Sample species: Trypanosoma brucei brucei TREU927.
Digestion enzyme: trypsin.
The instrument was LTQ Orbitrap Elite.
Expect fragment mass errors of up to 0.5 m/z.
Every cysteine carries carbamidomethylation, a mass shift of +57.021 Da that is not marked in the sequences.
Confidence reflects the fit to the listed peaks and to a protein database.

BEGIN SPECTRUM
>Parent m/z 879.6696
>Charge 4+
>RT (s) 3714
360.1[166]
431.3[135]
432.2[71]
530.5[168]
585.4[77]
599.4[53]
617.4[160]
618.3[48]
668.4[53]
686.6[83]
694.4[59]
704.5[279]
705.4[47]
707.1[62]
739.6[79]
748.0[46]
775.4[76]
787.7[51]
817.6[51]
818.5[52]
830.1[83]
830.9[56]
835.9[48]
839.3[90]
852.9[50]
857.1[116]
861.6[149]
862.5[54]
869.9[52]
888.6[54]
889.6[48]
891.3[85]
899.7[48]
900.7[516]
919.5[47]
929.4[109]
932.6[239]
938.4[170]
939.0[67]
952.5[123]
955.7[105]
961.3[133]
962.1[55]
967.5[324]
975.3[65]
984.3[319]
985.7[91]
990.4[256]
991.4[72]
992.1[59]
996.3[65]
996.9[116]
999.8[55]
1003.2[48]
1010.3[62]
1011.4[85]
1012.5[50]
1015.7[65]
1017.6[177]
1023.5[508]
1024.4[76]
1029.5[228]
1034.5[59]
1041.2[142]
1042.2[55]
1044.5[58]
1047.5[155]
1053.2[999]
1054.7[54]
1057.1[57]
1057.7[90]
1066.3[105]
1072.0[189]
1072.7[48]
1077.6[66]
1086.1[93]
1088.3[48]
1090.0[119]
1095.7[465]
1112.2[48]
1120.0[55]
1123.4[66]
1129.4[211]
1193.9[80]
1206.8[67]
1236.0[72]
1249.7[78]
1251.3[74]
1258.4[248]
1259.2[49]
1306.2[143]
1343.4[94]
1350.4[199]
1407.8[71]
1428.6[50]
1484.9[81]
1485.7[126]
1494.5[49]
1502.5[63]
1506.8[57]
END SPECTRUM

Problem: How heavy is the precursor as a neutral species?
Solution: Multiplying (m/z − 1.00728) by 4 gives a neutral mass of 3514.649 Da.

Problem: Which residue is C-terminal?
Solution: R (arginine).

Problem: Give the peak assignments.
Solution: y(4)+ = 360.1, y(5)+ +A = 431.3, y(6)+ +V = 530.5, y(7)+ +S = 617.4, y(8)+ +S = 704.5, y(9)+ +L = 817.6, y(10)+ +A = 888.6, y(19)++ = 939.0, y(24)+++ = 830.1, b(9)+ = 1029.5, b(18)++ = 1057.1, b(20)++ +GS = 1129.4, b(21)++ +E = 1193.9, b(22)++ +E = 1258.4, b(22)+++ = 839.3, b(24)++ +IA = 1350.4, b(24)+++ = 900.7, b(25)+++ +L = 938.4, b(26)+++ +S = 967.5, b(29)+++ +SVA = 1053.2, b(30)+++ +G = 1072.0, b(31)+++ +A = 1095.7, y(7)-H2O+ = 599.4, b(9)-H2O+ = 1011.4, b(27)-H2O++ = 1484.9, y(7)+ isotope = 618.3, y(8)+ isotope = 705.4

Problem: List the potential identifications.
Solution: KYEDGPPELLDRPEDGWDGSEEIALSSVAGAGR [almost certain, 99%]

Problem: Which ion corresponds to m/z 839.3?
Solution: Identity of m/z 839.3: b(22)+++ - the first 22 residues (KYEDGPPELLDRPEDGWDGSEE), charge 3+.

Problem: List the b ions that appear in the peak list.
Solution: b9, b18, b20, b21, b22, b24, b25, b26, b29, b30 and b31.

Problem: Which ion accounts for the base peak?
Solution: At m/z 1053.2: b(29)+++, corresponding to the first 29 residues (KYEDGPPELLDRPEDGWDGSEEIALSSVA), charge 3+.